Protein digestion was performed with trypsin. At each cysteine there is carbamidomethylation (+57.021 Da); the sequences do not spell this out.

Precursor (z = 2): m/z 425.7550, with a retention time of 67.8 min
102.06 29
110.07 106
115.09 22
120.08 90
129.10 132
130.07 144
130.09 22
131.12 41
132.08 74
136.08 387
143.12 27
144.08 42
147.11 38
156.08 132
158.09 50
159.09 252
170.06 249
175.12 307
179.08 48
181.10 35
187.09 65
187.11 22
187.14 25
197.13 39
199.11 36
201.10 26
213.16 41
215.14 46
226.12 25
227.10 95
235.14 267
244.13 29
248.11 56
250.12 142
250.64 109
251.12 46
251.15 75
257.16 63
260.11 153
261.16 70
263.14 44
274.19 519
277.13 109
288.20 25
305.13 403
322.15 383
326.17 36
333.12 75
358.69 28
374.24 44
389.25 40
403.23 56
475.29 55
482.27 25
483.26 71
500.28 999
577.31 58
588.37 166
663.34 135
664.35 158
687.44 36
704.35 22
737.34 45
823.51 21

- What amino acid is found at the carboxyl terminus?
  Lysine (K)

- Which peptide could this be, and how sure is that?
  YVLTLNK
Posterior probability: 99%

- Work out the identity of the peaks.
  y1 +K	147.11
y2 +N	261.16
y3 +L	374.24
y4 +T	475.29
y5 +L	588.37
y6 +V	687.44
b2 +YV	263.14
y1-H2O	129.10
y1-NH3	130.09
y2-NH3	244.13
a2	235.14
immonium Y	136.08

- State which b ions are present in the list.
  b2.